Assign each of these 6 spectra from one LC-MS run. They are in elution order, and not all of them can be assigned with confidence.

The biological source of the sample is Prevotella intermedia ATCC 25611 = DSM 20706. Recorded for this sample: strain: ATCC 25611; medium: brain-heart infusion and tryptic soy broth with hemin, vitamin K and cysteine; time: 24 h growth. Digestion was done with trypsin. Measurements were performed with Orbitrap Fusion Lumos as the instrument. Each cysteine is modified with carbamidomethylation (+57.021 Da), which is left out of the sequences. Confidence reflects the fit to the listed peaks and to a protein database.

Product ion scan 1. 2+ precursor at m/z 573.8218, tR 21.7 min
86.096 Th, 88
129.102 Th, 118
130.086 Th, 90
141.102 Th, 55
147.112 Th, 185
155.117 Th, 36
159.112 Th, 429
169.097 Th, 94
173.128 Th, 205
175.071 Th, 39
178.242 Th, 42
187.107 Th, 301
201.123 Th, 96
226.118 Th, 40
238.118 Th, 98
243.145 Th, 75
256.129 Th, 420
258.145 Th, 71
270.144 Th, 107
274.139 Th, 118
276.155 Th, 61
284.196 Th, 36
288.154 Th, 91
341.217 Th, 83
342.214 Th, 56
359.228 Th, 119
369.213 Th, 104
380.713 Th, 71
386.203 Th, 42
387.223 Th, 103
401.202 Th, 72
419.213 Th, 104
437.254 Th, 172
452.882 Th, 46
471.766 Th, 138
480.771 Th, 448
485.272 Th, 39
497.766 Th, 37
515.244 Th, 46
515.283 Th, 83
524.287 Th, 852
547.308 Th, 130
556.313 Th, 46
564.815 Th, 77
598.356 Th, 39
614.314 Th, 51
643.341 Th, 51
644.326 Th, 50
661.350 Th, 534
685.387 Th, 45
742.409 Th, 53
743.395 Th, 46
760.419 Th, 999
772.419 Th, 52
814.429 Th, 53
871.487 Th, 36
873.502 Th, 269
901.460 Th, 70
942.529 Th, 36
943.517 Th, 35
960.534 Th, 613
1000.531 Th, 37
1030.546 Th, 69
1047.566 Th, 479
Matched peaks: 147.112 (y1) | 276.155 (y2) | 419.213 (y3) | 547.308 (y4) | 661.350 (y5) | 760.419 (y6) | 380.713 (y6^2) | 873.502 (y7) | 437.254 (y7^2) | 960.534 (y8) | 480.771 (y8^2) | 1047.566 (y9) | 524.287 (y9^2) | 187.107 (b2) | 274.139 (b3) | 387.223 (b4) | 871.487 (b8) | 1000.531 (b9) | 129.102 (y1-18) | 130.086 (y1-17) | 258.145 (y2-18) | 401.202 (y3-18) | 643.341 (y5-18) | 644.326 (y5-17) | 742.409 (y6-18) | 743.395 (y6-17) | 942.529 (y8-18) | 471.766 (y8-18^2) | 1030.546 (y9-17) | 515.283 (y9-18^2) | 169.097 (b2-18) | 256.129 (b3-18) | 369.213 (b4-18) | 159.112 (a2) | 359.228 (a4) | 564.815 (parent-18^2) | 173.128 (int(SI-28)) | 175.071 (int(SS)) | 201.123 (int(SI)) | 243.145 (int(NK)) | 270.144 (int(SSI-18)) | 288.154 (int(SSI)) | 342.214 (int(VNK)) | 386.203 (int(NKE(me))) | 485.272 (int(VNKE(me))) | 515.244 (int(NKE(me)E)) | 86.096 (Imm-L/I)
First choice: VSSIVNKE(me)EK
Certainty: 90%
Chemical formula: C49H87N13O18 | Precursor mass error: -0.1 ppm | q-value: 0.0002 | Order taken from the database: none

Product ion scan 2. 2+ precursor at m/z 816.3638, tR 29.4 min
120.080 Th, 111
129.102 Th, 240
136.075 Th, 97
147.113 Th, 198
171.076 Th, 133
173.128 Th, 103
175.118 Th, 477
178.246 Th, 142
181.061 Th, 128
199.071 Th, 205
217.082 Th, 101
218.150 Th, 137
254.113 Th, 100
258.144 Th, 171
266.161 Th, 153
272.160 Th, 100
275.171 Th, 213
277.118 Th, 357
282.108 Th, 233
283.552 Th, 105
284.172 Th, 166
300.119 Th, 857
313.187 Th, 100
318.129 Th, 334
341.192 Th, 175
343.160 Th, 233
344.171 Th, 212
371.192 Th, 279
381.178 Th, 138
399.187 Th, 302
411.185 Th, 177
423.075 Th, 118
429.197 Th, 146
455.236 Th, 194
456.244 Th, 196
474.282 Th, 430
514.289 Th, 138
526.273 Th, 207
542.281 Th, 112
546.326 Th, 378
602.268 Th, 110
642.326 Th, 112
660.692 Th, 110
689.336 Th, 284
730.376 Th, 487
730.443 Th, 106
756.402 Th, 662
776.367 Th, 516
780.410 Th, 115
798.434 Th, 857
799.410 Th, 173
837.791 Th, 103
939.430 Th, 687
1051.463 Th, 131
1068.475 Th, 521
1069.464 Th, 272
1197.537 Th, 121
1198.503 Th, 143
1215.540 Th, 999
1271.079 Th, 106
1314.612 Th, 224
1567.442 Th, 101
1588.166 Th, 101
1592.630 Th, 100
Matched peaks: 147.113 (y1) | 284.172 (y2) | 341.192 (y3) | 455.236 (y4) | 526.273 (y5) | 689.336 (y6) | 776.367 (y7) | 939.430 (y8) | 1068.475 (y9) | 1215.540 (y10) | 1314.612 (y11) | 217.082 (b2) | 318.129 (b3) | 129.102 (y1-18) | 266.161 (y2-18) | 1197.537 (y10-18) | 199.071 (b2-18) | 300.119 (b3-18) | 399.187 (b4-18) | 277.118 (int(FE)) | 120.080 (Imm-F) | 136.075 (Imm-Y)
First choice: ESTVFEYSYANGHK
Certainty: 90%
Chemical formula: C73H102N18O25 | Precursor mass error: -8.1 ppm | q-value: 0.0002 | Order taken from the database: E1-S2

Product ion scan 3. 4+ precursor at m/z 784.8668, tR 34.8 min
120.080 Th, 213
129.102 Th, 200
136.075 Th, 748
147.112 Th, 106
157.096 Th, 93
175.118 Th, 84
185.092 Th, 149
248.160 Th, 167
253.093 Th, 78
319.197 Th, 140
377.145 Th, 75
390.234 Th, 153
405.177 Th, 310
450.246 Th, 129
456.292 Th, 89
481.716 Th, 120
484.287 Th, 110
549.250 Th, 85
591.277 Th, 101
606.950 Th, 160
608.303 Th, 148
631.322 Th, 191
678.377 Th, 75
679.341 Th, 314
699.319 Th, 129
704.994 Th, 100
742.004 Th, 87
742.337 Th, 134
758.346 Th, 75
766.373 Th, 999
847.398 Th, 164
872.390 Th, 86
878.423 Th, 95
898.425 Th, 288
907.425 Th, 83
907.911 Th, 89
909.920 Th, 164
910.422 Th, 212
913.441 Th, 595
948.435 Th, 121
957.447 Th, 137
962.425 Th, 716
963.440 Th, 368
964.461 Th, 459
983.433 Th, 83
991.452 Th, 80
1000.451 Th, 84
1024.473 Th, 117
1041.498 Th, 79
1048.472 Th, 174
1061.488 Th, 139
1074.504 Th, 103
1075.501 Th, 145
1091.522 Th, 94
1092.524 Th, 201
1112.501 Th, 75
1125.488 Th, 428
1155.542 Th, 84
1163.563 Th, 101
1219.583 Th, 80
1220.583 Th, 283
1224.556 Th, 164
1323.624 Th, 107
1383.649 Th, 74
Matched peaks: 147.112 (y1) | 248.160 (y2) | 319.197 (y3) | 390.234 (y4) | 608.303 (y5) | 679.341 (y6) | 766.373 (y7) | 913.441 (y8) | 1041.498 (y9) | 1155.542 (y10) | 484.287 (b4) | 631.322 (b5) | 847.398 (b7) | 962.425 (b8) | 481.716 (b8^2) | 1125.488 (b9) | 1224.556 (b10) | 1323.624 (b11) | 909.920 (b15^2) | 606.950 (b15^3) | 991.452 (b16^2) | 1048.472 (b17^2) | 699.319 (b17^3) | 1112.501 (b18^2) | 742.004 (b18^3) | 129.102 (y1-18) | 591.277 (y5-17) | 1024.473 (y9-17) | 948.435 (y16-17^2) | 898.425 (b8-64) | 1061.488 (b9-64) | 456.292 (a4) | 253.093 (int(DH)) | 377.145 (int(SAW(diox))) | 120.080 (Imm-F) | 136.075 (Imm-Y) | 742.337 (b18^3+i) | 910.422 (b15^2+i)
First choice: IRDVM(ox)TDDYVVKDHDYNQFSAW(diox)AATK
Certainty: 90%
Chemical formula: C137H202N36O47S | Precursor mass error: +4.4 ppm | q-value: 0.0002 | Order taken from the database: I1-V4, T6-D7, K12-D15

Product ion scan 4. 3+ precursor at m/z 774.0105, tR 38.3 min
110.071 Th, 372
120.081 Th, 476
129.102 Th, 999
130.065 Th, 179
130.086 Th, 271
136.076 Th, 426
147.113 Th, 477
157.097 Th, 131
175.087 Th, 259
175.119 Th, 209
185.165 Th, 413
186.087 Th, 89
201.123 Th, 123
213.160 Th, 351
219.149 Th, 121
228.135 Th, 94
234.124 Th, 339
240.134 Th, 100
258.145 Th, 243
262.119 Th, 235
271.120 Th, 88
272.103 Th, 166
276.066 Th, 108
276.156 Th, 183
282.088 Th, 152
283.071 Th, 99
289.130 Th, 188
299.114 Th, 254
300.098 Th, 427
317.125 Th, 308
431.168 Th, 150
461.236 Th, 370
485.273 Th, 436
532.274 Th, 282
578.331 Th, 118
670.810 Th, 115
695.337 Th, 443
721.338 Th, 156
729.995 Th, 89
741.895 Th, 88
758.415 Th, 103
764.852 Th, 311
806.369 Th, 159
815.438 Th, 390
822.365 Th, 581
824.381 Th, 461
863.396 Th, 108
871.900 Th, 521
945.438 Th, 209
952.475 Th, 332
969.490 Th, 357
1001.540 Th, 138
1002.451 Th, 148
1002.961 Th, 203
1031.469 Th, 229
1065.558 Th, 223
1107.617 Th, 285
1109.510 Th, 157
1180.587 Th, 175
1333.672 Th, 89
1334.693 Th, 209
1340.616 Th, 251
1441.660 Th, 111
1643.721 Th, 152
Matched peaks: 147.113 (y1) | 276.156 (y2) | 461.236 (y4) | 532.274 (y5) | 695.337 (y6) | 824.381 (y7) | 952.475 (y8) | 1065.558 (y9) | 1180.587 (y10) | 1340.616 (y11) | 670.810 (y11^2) | 1441.660 (y12) | 721.338 (y12^2) | 764.852 (y13^2) | 1643.721 (y14) | 822.365 (y14^2) | 871.900 (y15^2) | 945.438 (y16^2) | 1002.451 (y17^2) | 317.125 (b2) | 431.168 (b3) | 129.102 (y1-18) | 130.086 (y1-17) | 258.145 (y2-18) | 806.369 (y7-18) | 299.114 (b2-18) | 300.098 (b2-17) | 289.130 (a2) | 186.087 (int(GQ)) | 234.124 (int(NF-28)) | 262.119 (int(NF)) | 276.066 (int(CD)) | 120.081 (Imm-F) | 136.076 (Imm-Y) | 1002.961 (y17^2+i)
First choice: NW(ox)NFVDSTCDLKEYAGQEK
Certainty: 75%

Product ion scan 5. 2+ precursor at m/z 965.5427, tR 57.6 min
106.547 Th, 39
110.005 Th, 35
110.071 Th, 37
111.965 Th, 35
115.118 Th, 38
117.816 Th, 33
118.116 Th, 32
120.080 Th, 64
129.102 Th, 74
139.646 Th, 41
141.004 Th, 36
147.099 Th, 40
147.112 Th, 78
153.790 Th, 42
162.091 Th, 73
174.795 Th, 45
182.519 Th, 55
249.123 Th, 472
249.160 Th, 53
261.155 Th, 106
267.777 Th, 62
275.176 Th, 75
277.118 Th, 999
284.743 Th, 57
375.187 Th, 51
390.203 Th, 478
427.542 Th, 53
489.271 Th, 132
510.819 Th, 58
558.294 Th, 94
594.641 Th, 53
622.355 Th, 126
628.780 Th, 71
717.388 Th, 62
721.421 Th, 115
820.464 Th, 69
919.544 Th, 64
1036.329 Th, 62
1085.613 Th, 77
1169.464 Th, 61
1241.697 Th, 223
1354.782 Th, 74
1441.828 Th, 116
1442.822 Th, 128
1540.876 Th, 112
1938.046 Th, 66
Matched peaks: 147.112 (y1) | 261.155 (y2) | 622.355 (y5) | 721.421 (y6) | 1085.613 (y9) | 1241.697 (y11) | 1354.782 (y12) | 1441.828 (y13) | 1540.876 (y14) | 277.118 (b2) | 390.203 (b3) | 489.271 (b4) | 129.102 (y1-18) | 558.294 (b5-18) | 249.123 (a2) | 110.071 (Imm-H) | 120.080 (Imm-F) | 1442.822 (y13+i)
First choice: (+26)-SYIVSLGVLNHVFTLNK
Certainty: 85%
Precursor mass error: -0.8 ppm | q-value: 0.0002 | Order taken from the database: S1-Y2, G7-V8, L9-H11, F13-L15

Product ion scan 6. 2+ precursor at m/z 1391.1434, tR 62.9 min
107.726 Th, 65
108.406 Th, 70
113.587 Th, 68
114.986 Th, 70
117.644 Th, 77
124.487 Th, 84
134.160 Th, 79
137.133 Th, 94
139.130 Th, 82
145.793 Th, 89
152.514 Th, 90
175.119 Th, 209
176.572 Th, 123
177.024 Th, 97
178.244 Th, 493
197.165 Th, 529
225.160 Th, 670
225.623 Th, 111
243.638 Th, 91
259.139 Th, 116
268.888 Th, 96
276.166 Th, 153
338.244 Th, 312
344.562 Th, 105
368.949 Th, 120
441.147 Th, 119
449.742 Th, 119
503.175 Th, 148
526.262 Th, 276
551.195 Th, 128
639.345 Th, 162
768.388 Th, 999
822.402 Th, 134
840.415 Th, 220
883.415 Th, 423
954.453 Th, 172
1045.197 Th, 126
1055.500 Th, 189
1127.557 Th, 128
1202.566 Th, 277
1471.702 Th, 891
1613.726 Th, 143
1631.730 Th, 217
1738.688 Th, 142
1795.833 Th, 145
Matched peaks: 175.119 (y1) | 276.166 (y2) | 526.262 (y4) | 639.345 (y5) | 768.388 (y6) | 883.415 (y7) | 954.453 (y8) | 1055.500 (y9) | 1202.566 (y10) | 1471.702 (y13) | 1631.730 (y14) | 225.160 (b2) | 338.244 (b3) | 840.415 (b8) | 259.139 (y2-17) | 1613.726 (y14-18) | 822.402 (b8-18) | 197.165 (a2)
First choice: (+26)-VVLTDGNDFYCPATFTADEISYTR
Certainty: 85%
Precursor mass error: +3.0 ppm | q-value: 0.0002 | Order taken from the database: V1-V2, T4-D8, F9-Y10, P12-T14, S21-Y22